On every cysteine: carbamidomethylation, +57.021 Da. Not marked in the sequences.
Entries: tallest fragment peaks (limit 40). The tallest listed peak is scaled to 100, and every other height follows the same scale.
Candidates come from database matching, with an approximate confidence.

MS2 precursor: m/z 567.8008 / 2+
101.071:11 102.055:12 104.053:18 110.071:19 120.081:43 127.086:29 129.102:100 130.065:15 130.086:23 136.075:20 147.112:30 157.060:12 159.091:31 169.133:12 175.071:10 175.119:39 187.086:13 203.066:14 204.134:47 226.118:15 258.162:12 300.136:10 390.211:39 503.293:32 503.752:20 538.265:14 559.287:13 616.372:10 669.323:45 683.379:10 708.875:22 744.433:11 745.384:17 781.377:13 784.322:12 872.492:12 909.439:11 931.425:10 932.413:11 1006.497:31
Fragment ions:
147.112 → y1
204.134 → y2
390.211 → y3
503.293 → y4
781.377 → y6
909.439 → y7
1006.497 → y8
503.752 → y8++
745.384 → b6
129.102 → y1-H2O
130.086 → y1-NH3
559.287 → precursor-NH3++
101.071 → Q immonium
136.075 → Y immonium
159.091 → W immonium
Plausible peptides: {"KPQYDIWGK": 0.99}
Calculated monoisotopic mass: 1133.5869 Da
Error: +0.1 ppm
Order taken from the database: Y4-D5

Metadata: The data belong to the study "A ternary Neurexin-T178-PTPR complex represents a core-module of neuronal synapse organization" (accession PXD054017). Species listed for the study: Mus musculus and Rattus norvegicus. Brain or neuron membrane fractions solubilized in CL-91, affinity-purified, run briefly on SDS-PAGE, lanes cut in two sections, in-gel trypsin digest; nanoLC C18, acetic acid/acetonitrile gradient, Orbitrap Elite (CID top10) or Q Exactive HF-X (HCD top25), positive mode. Recorded for this sample: material: brain membrane fraction; treatment: none (input membranes); method: Q Exactive HF-X, HCD top25. Protease for the digest: trypsin. Fragmentation = HCD.